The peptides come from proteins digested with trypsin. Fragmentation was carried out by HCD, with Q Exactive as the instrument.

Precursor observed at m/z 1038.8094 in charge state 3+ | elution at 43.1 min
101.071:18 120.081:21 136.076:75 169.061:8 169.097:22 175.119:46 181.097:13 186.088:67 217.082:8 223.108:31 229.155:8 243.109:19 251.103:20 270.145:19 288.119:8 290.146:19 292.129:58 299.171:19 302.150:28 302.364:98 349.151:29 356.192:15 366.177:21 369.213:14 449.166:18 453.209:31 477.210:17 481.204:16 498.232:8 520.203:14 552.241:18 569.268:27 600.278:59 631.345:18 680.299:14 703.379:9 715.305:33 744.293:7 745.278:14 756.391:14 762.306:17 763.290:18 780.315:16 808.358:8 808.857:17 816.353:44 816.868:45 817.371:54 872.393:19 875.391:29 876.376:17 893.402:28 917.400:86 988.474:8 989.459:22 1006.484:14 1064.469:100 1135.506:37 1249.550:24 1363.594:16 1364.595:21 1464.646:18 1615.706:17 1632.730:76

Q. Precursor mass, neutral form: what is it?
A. 3113.406 Da, found by subtracting 1.00728 from the m/z and multiplying the difference by 3.

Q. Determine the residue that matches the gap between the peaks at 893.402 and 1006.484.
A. The distance between the peaks is 113.082, which fits the residue mass of leucine or isoleucine (L/I), 113.084.

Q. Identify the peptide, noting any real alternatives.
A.
1) SYSEANQLIGQYQPATNNAFTTDFYDR, probability 99%

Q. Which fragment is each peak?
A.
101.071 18 immonium Q
120.081 21 immonium F
136.076 75 immonium Y
169.061 8 n/a
169.097 22 PA internal
175.119 46 y1
181.097 13 n/a
186.088 67 AN internal
217.082 8 SE internal
223.108 31 a2
229.155 8 n/a
243.109 19 NQ internal
251.103 20 b2
270.145 19 PAT internal
288.119 8 SEA internal
290.146 19 y2
292.129 58 y4-NH3 2+
299.171 19 IGQ internal
302.150 28 n/a
302.364 98 n/a
349.151 29 y5-H2O 2+
356.192 15 NQL internal
366.177 21 n/a
369.213 14 n/a
449.166 18 b4-H2O
453.209 31 y3
477.210 17 GQYQ internal
481.204 16 n/a
498.232 8 PATNN internal
520.203 14 b5-H2O
552.241 18 n/a
569.268 27 PATNNA internal
600.278 59 y4
631.345 18 n/a
680.299 14 n/a
703.379 9 n/a
715.305 33 y5
744.293 7 n/a
745.278 14 n/a
756.391 14 n/a
762.306 17 b7-H2O
763.290 18 b7-NH3
780.315 16 b7
808.358 8 y14-NH3 2+
808.857 17 n/a
816.353 44 y6
816.868 45 y14 2+
817.371 54 y14 2+ iso1
872.393 19 n/a
875.391 29 b8-H2O
876.376 17 b8-NH3
893.402 28 b8
917.400 86 y7
988.474 8 b9-H2O
989.459 22 b9-NH3
1006.484 14 b9
1064.469 100 y8
1135.506 37 y9
1249.550 24 y10
1363.594 16 y11
1364.595 21 y11 iso1
1464.646 18 y12
1615.706 17 y14-NH3
1632.730 76 y14

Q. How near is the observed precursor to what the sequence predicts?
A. The calculated value is m/z 1038.8074, and the resulting error is +2.0 ppm.

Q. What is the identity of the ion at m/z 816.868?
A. Assignment for m/z 816.868: y14 2+, i.e. the last 14 residues (PATNNAFTTDFYDR), charge 2+.

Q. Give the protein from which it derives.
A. Alpha-2-macroglobulin (JBJ86_02540, A0AAN5T038), residues 1636 to 1662 (not unique: other genes encoding it, 1).

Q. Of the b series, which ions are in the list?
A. b2, b7, b8 and b9.